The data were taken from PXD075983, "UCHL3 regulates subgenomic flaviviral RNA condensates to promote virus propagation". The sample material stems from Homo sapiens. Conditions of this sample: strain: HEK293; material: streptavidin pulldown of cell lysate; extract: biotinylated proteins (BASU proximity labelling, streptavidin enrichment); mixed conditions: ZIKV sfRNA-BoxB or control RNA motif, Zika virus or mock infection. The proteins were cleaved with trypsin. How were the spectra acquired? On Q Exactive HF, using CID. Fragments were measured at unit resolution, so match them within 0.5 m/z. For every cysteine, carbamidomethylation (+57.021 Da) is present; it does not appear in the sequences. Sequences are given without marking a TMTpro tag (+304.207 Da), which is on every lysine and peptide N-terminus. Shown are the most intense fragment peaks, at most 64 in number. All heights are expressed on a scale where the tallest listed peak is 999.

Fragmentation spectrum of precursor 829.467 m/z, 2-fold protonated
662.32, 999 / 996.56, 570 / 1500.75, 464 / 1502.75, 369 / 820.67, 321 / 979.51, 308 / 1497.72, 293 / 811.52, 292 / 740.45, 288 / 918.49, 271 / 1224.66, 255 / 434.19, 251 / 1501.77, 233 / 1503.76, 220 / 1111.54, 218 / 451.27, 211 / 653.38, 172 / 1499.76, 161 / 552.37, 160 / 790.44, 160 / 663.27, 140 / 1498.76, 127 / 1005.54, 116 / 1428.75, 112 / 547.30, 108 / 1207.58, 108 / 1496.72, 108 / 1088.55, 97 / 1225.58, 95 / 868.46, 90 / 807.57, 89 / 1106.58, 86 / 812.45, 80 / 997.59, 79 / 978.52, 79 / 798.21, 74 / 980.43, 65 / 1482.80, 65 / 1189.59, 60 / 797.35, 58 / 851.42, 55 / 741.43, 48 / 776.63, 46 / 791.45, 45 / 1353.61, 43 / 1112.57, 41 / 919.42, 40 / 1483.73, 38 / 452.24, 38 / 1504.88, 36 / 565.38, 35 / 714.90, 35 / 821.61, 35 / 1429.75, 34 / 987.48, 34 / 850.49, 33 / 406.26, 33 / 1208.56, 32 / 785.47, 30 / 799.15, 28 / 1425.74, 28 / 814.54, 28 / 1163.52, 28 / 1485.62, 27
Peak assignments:
- a1, 406.26
- b1, 434.19
- y1, 451.27
- y1 13C, 452.24
- b2, 547.30
- y2, 552.37
- y3, 653.38
- b3, 662.32
- b3 13C, 663.27
- y4, 740.45
- y4 13C, 741.43
- b4, 790.44
- b4 13C, 791.45
- p-H2O++, 820.67
- y5-H2O, 850.49
- y5-NH3, 851.42
- y5, 868.46
- b5, 918.49
- b5 13C, 919.42
- y6-H2O, 978.52
- y6-NH3, 979.51
- y6-NH3 13C, 980.43
- b6-H2O, 987.48
- y6, 996.56
- y6 13C, 997.59
- b6, 1005.54
- b7-H2O, 1088.55
- b7, 1106.58
- y7, 1111.54
- y7 13C, 1112.57
- b8-H2O, 1189.59
- b8, 1207.58
- b8 13C, 1208.56
- y8, 1224.66
- y8 13C, 1225.58
Putative peptide: ELDQQSTTK
Probability correct: 0.99
Modified residues: only the fixed ones
Formula: C58[13C]14H122N14[15N]4O25
Theoretical neutral mass: 1656.9180 Da
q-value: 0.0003
Protein: Cell division cycle 7-related protein kinase (CDC7, O00311)
Protein positions: 245-253
Observed mass: 1656.919 Da
Order not fixed by the main ion series: none